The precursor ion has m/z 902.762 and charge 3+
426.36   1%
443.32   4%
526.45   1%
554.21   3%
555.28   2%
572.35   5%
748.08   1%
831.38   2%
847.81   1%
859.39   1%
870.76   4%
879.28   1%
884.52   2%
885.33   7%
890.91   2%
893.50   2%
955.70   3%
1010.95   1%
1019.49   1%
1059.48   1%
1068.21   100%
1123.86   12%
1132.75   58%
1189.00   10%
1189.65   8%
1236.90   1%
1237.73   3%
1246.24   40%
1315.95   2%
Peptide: SQNIEPQSEAQGSEQDLSESLSSKK
How sure: probable, 90%
Close rivals: none close
Elemental formula: C109H180N32O48
Calculated monoisotopic mass: 2705.2628 Da
Cleavages seen: 6 of 24
Observed mass: 2705.264 Da
Order not shown by the fragments: S1-Q2, P6-Q7, E9-K25
Peak annotations: 443.32 b4 | 554.21 b5-H2O | 572.35 b5 | 884.52 b8 | 955.70 y18++ | 1068.21 y20++ | 1123.86 y21-H2O++ | 1132.75 y21++ | 1189.00 y22++ | 1246.24 y23++

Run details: The study's record names Bathymodiolus thermophilus and Bathymodiolus azoricus. The sample: material: gill tissue. The sample was digested using trypsin. MS2 resolution: low (0.5 m/z tolerance).